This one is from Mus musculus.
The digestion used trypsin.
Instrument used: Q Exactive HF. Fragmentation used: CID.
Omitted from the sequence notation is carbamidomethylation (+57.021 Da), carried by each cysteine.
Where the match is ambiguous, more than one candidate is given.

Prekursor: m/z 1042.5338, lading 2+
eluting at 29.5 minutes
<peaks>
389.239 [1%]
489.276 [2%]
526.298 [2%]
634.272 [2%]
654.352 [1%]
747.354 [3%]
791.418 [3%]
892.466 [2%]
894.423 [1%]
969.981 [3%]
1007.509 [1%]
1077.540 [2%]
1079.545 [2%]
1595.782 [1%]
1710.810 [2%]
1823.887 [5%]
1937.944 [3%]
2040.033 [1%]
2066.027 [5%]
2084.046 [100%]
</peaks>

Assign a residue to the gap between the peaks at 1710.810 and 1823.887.
Gap of 113.077 observed, consistent with residue mass 113.084 for leucine or isoleucine (L/I).

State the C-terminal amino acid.
K (lysine).

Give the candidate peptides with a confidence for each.
FIIDEELFGQTHQHELK, 99%

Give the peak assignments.
389.239: y3+ | 489.276: b4+ | 526.298: y4+ | 654.352: y5+ | 747.354: b6+ | 791.418: y6+ | 892.466: y7+ | 1007.509: b8+ | 1077.540: y9+ | 1595.782: y13+ | 1710.810: y14+ | 1823.887: y15+ | 1937.944: b16+ | 2084.046: prec+